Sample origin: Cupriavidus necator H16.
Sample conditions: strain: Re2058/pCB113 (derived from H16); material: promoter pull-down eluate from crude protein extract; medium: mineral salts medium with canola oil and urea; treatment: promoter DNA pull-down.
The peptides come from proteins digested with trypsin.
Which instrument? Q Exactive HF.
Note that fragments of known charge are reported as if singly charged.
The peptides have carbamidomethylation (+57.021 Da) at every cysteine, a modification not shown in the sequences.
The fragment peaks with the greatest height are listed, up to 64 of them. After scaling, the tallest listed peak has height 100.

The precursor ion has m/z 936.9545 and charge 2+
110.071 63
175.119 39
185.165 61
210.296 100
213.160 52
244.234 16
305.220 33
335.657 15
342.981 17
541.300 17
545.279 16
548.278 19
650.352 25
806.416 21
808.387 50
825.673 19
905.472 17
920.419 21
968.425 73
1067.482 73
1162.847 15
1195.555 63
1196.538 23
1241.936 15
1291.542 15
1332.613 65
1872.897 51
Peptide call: LVEQAHQVCPYSNATR, probability 0.99
Formula: C79H125N25O26S
Calculated monoisotopic mass: 1871.8948 Da
Precursor error: -0.2 ppm
Backbone bonds with an ion: 8 of 15
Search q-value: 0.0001
Protein's organism: Cupriavidus necator
Neutral mass: 1871.894 Da
Residues whose order the peaks leave open: L1-V2, E3-A5, P10-Y11, S12-T15
What each peak is: 110.071 -> H immonium, 175.119 -> y1, 185.165 -> a2, 213.160 -> b2, 541.300 -> b5, 548.278 -> y5, 806.416 -> b7, 808.387 -> y7, 905.472 -> b8, 968.425 -> y8, 1067.482 -> y9, 1195.555 -> y10, 1332.613 -> y11, 1872.897 -> p